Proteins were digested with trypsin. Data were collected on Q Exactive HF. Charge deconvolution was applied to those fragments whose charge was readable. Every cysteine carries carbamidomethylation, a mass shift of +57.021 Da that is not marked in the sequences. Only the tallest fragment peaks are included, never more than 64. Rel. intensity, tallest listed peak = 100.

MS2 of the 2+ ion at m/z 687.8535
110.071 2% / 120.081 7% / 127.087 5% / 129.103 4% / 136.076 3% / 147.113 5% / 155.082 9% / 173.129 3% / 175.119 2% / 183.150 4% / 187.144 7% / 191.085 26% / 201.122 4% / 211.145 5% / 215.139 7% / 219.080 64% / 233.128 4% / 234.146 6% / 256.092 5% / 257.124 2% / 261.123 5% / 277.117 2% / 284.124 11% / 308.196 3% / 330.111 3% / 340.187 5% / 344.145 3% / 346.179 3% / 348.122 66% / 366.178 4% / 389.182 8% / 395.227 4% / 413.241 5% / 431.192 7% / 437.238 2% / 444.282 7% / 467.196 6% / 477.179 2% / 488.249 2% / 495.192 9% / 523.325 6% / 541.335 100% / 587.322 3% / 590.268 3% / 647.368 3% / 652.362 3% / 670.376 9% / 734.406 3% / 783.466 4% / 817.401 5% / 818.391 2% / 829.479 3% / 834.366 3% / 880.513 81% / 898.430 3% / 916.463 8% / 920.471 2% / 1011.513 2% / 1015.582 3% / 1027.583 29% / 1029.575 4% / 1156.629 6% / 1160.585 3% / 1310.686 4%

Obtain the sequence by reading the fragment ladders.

The precursor, m/z 687.8535 with charge state 2+, has neutral mass 1373.692 Da.

y ladder from the C-terminus, baseline water + proton = 19.018:
y1 147.113: +128.095 = K
y2 234.146: +87.033 = S
y4 444.282: +210.136 = a gap, perhaps L/I + P
y5 541.335: +97.053 = P
y6 670.376: +129.041 = E
y7 783.466: +113.090 = L/I
y8 880.513: +97.047 = P
y9 1027.583: +147.070 = F
y10 1156.629: +129.046 = E
The gap from the last y ion to the whole peptide (MH+) is 218.07, which corresponds to a gap, perhaps A + M(+15.99), or M + S

b series, N-terminal end first, starting from the mass of a proton (1.007):
b2 219.080: +218.073 = a gap, perhaps A + M(+15.99), or M + S
b3 348.122: +129.042 = E
b4 495.192: +147.070 = F
b? 834.366: +339.174 = residues left unassigned

From these steps alone: (218.073 Da)EFPLEP(210.136 Da)SK. Mass does not tell L from I, so L stands for either.

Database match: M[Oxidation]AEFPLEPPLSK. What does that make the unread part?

- M[Oxidation]A: calculated 218.073, observed 218.073
- PL: calculated 210.137, observed 210.136
Whole peptide: calculated 1373.690 Da, measured 1373.692.

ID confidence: very high
Matched peaks:
mz,ion
541.335,y_5
880.513,y_8
348.122,b_3
219.080,b_2
1027.583,y_9
191.085,a_2
284.124,b_3-CH4SO
495.192,b_4
670.376,y_6
155.082,b_2-CH4SO
120.081,immonium F
431.192,b_4-CH4SO
444.282,y_4
1156.629,y_10
523.325,y_5-H2O
467.196,a_4
234.146,y_2
340.187,internal PLE
211.145,internal PL
147.113,y_1
129.103,y_1-H2O
183.150,internal PL-CO
395.227,internal PPLS
783.466,y_7
201.122,internal LS
308.196,internal PPL
652.362,y_6-H2O
330.111,b_3-H2O
173.129,internal LS-CO
834.366,b_7
277.117,internal EF
477.179,b_4-H2O
437.238,internal PLEP